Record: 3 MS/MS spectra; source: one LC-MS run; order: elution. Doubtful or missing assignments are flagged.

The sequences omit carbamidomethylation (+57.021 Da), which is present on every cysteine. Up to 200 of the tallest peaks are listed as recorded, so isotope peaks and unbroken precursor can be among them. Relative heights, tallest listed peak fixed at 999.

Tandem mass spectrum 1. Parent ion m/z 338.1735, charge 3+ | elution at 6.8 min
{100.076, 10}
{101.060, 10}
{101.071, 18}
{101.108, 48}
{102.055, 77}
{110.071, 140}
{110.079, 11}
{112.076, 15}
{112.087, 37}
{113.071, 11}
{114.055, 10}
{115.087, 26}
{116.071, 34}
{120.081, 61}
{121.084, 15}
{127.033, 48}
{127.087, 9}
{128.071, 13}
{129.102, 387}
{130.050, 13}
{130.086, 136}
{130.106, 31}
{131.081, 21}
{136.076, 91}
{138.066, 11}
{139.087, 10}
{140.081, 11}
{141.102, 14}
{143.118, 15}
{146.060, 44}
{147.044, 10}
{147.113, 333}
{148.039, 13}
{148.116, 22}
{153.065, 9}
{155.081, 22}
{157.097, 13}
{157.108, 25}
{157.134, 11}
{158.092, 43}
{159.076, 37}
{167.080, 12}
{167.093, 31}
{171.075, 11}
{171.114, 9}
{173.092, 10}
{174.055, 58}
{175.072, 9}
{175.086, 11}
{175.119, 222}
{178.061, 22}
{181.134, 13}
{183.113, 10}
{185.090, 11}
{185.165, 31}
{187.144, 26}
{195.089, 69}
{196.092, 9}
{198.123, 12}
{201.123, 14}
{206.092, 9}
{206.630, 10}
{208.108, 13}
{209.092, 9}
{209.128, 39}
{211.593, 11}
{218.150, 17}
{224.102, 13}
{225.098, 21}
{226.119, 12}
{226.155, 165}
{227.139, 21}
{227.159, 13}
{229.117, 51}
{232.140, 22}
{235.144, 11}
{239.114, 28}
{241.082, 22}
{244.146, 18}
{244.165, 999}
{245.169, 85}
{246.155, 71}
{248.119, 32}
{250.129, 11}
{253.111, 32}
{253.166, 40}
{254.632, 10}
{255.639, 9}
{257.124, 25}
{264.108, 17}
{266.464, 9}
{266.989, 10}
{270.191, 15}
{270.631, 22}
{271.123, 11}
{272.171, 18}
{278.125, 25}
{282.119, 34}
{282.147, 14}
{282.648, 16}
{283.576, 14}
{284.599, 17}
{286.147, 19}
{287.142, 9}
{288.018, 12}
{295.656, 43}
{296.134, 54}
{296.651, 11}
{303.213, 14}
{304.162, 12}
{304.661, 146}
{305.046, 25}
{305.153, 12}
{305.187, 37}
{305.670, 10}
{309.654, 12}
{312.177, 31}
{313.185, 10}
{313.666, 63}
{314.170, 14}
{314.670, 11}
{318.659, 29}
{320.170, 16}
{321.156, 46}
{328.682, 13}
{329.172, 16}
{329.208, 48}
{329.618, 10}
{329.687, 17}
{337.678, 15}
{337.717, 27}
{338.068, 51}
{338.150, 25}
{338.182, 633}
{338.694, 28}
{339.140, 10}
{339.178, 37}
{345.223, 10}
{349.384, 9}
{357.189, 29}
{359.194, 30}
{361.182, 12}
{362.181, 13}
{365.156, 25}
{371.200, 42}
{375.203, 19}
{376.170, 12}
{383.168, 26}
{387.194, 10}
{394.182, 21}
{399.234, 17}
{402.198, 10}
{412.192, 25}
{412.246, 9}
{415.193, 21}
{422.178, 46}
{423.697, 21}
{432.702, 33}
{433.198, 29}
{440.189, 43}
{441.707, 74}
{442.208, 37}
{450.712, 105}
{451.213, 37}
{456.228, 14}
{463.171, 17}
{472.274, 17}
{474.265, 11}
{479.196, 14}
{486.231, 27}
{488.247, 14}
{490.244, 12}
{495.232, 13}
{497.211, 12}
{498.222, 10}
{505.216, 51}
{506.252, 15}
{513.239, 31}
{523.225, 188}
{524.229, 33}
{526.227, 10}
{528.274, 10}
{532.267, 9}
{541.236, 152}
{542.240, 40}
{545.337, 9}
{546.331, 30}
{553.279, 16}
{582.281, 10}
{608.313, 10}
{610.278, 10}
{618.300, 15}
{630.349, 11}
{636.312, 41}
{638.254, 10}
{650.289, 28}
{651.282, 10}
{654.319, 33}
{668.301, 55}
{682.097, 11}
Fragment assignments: 101.11 -> imm(K) | 110.07 -> imm(H) | 129.10 -> y1-H2O | 130.09 -> y1-NH3 | 130.11 -> y1-H2O 13C | 131.08 -> a2 | 147.11 -> y1 | 148.12 -> y1 13C | 159.08 -> b2 | 167.09 -> internal-GH-CO | 195.09 -> internal-GH | 196.09 -> internal-GH 13C | 201.12 -> internal-LD-CO | 211.59 -> b5-H2O(2+) | 225.10 -> internal-HS | 226.16 -> y2-H2O | 227.14 -> y2-NH3 | 227.16 -> y2-H2O 13C | 229.12 -> internal-LD | 244.17 -> y2 | 245.17 -> y2 13C | 264.11 -> internal-GHS-H2O | 271.12 -> b6(2+) | 278.13 -> b3-H2O | 282.12 -> internal-GHS | 296.13 -> b3 | 318.66 -> b7-H2O(2+) | 339.14 -> internal-GHSG | 359.19 -> y3 | 365.16 -> b4-H2O | 376.17 -> b8-H2O(2+) | 383.17 -> b4 | 412.19 -> a5 | 422.18 -> b5-H2O | 440.19 -> b5 | 456.23 -> y9(2+) | 472.27 -> y4 | 513.24 -> a6 | 523.23 -> b6-H2O | 524.23 -> b6-H2O 13C | 541.24 -> b6 | 542.24 -> b6 13C | 630.35 -> y6 | 636.31 -> b7-H2O | 654.32 -> b7
First choice: TGHSGTLDPK [almost certain, 99%]

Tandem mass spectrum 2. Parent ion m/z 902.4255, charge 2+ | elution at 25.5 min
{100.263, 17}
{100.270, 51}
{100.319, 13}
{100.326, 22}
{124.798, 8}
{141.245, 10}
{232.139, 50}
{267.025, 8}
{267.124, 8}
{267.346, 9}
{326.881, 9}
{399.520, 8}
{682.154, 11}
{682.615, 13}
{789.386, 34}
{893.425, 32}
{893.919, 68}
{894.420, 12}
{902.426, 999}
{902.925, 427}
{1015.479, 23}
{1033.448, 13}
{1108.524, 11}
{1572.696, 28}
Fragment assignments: 232.14 -> y2 | 789.39 -> y7 | 893.43 -> precursor-H2O(2+) | 893.92 -> precursor-NH3(2+) | 894.42 -> precursor-NH3(2+) 13C | 902.43 -> precursor(2+) | 902.93 -> precursor(2+) 13C | 1015.48 -> b8 | 1033.45 -> y9 | 1572.70 -> b13
First choice: RELEKDEDSLNQDGR [about even, 60%] or none of these [about even, 40%]

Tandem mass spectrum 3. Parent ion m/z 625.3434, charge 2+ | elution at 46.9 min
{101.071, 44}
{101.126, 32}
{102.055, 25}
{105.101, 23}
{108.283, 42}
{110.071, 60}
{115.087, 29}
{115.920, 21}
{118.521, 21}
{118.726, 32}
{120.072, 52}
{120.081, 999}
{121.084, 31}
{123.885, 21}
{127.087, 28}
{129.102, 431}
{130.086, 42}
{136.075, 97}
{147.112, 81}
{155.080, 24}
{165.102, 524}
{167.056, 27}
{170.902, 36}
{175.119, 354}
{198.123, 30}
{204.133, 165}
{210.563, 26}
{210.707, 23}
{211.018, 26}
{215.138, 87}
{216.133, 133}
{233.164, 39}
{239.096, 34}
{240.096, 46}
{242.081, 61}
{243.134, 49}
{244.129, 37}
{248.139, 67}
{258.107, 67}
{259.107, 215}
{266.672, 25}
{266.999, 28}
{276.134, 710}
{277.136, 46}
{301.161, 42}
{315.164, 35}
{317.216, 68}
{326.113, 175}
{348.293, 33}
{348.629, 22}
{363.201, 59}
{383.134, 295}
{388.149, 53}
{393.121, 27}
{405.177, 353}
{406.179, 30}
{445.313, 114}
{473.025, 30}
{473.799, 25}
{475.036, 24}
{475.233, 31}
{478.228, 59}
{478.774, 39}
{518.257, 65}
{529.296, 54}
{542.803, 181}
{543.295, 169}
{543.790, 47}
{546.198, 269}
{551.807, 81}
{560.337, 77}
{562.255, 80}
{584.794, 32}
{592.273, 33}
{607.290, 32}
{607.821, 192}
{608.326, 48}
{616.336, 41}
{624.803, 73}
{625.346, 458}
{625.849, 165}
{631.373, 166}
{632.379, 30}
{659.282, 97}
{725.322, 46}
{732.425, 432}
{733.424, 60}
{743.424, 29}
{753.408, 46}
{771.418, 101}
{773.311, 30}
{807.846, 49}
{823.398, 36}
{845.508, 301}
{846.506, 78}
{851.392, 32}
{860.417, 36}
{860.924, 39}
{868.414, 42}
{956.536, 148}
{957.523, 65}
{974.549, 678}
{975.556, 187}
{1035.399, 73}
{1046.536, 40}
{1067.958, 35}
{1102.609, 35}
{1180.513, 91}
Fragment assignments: 101.07 -> imm(Q) | 102.06 -> imm(E) | 120.08 -> imm(F) | 121.08 -> imm(F) 13C | 129.10 -> y1-H2O | 130.09 -> y1-NH3 | 147.11 -> y1 | 204.13 -> y2 | 215.14 -> internal-LT | 216.13 -> internal-DK-CO | 240.10 -> internal-QE-H2O | 243.13 -> internal-EL | 244.13 -> internal-DK | 248.14 -> a2 | 258.11 -> internal-QE | 259.11 -> b2-NH3 | 276.13 -> b2 | 277.14 -> b2 13C | 315.16 -> internal-ADK | 317.22 -> y3 | 388.15 -> b3-NH3 | 405.18 -> b3 | 406.18 -> b3 13C | 445.31 -> y4 | 478.77 -> y9-H2O(2+) | 518.26 -> b4 | 542.80 -> y10-H2O(2+) | 543.30 -> y10-NH3(2+) | 551.81 -> y10(2+) | 560.34 -> y5 | 616.34 -> precursor-H2O(2+) | 631.37 -> y6 | 632.38 -> y6 13C | 732.43 -> y7 | 733.42 -> y7 13C | 845.51 -> y8 | 846.51 -> y8 13C | 956.54 -> y9-H2O | 957.52 -> y9-NH3 | 974.55 -> y9 | 975.56 -> y9 13C | 1046.54 -> b9 | 1102.61 -> y10
First choice: FQELTADKLGK [almost certain, 99%]

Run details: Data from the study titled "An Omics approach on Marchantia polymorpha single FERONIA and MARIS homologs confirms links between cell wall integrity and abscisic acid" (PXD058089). The analysed material came from Marchantia polymorpha. The sample: run type: fraction series; material: thallus with rhizoids; pooled conditions: Tak-1, Tak-2, Mpfer-1, Mpmri-1; extract: strong cation exchange fractionation; fraction: SCX fraction 8. Digested with trypsin. The spectra come from Q Exactive Plus, and fragmentation was by HCD.